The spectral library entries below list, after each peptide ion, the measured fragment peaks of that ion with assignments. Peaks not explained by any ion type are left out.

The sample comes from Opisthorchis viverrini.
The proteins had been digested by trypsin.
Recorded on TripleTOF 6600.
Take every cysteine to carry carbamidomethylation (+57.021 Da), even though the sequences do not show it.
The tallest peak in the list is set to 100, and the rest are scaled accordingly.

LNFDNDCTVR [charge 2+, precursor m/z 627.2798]
175.115 = 18 [y1+]
200.140 = 18 [a2+]
211.102 = 18 [b2-NH3+]
228.130 = 28 [b2+]
375.230 = 18 [y3+]
618.780 = 37 [p-NH3++]
764.329 = 67 [y6+]
879.365 = 37 [b7+]
1026.392 = 100 [y8+]
1123.470 = 46 [y9-NH3+]
1140.489 = 31 [y9+]
Estimated probability: 99%